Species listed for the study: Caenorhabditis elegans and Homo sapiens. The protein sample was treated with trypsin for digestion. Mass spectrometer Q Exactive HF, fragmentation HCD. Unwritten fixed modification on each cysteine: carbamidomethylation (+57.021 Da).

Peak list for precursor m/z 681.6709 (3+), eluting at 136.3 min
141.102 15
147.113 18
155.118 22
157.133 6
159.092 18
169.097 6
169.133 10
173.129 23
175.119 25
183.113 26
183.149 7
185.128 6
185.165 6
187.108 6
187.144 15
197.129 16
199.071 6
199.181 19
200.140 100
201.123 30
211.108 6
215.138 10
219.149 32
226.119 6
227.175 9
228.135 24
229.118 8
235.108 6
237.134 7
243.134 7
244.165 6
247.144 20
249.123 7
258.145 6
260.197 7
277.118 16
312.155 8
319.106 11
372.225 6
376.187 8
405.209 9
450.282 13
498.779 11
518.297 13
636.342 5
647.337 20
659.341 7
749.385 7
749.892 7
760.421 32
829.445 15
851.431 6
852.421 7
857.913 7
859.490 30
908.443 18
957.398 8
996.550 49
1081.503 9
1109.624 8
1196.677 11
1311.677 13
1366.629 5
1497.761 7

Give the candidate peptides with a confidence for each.
NITGCWDSIHVIEITER (firm)

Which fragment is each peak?
- 200.140: a2
- 996.550: y8
- 760.421: y6
- 859.490: y7
- 201.123: internal SI
- 183.113: internal SI-H2O
- 175.119: y1
- 228.135: b2
- 173.129: internal SI-CO
- 647.337: y5
- 908.443: y15 2+
- 159.092: immonium W
- 197.129: internal IT-H2O
- 187.144: internal IT-CO
- 518.297: y4
- 1311.677: y11
- 1196.677: y10
- 319.106: internal TGC
- 498.779: y8 2+
- 215.138: internal IT
- 405.209: y3
- 1109.624: y9
- 312.155: b3-NH3
- 237.134: internal HV
- 749.892: y12 2+ 13C
- 857.913: y14 2+
- 749.385: y12 2+
- 243.134: internal IE
- 1497.761: y12
- 211.108: b2-NH3

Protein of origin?
F-actin-capping protein subunit beta (cap-2, P34686, Caenorhabditis elegans), residues 144 to 160.

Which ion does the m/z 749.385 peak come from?
m/z 749.385 is y12 2+: the last 12 residues (WDSIHVIEITER), charge 2+.

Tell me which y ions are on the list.
y1, y3, y4, y5, y6, y7, y8, y9, y10, y11, y12, y14 and y15.